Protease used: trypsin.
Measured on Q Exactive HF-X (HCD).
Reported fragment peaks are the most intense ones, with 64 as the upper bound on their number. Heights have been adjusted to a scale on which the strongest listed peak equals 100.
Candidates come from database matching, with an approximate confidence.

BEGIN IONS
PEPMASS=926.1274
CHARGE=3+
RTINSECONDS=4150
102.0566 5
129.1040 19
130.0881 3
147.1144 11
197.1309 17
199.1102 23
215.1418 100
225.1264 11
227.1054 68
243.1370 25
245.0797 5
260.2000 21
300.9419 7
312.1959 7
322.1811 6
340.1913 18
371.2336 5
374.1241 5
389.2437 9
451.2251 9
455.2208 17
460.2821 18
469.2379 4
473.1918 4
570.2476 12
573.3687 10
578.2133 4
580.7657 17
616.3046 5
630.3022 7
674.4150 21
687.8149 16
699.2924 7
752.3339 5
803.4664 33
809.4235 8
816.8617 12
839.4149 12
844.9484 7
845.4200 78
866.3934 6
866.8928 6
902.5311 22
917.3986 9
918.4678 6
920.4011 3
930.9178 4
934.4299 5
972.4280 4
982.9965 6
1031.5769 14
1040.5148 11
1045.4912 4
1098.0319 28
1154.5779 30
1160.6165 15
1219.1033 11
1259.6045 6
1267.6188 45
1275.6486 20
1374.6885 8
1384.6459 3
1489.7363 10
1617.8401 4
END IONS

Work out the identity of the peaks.
ion	m/z
y1 +K	147.1144
y2 +L	260.2000
y3 +E	389.2437
y4 +A	460.2821
y5 +L	573.3687
y6 +T	674.4150
y7 +E	803.4664
y8 +V	902.5311
y9 +E	1031.5769
y10 +E	1160.6165
y11 +D	1275.6486
y13 +DV	1489.7363
y14 +K	1617.8401
y14²⁺	809.4235
y15²⁺ +A	844.9484
y16²⁺ +F	918.4678
y17²⁺ +E	982.9965
y18²⁺ +D	1040.5148
y19²⁺ +D	1098.0319
y20²⁺ +I	1154.5779
y21²⁺ +E	1219.1033
y22²⁺ +P	1267.6188
y22³⁺	845.4200
b2 +EL	243.1370
b3 +P	340.1913
b4 +E	469.2379
y1-H2O	129.1040
y1-NH3	130.0881
y3-H2O	371.2336
b2-H2O	225.1264
b3-H2O	322.1811
b4-H2O	451.2251
b12-H2O	1384.6459
a1	102.0566
a2	215.1418
a3	312.1959
int(PE-CO)	199.1102
int(PE)	227.1054
int(DE)	245.0797
int(DEE)	374.1241
int(PEID)	455.2208
int(EIDD)	473.1918
int(PEIDD)	570.2476
int(PEIDDE)	699.2924

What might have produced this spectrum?
ELPEIDDEFAKDVDEEVETLAELK
Match confidence: confident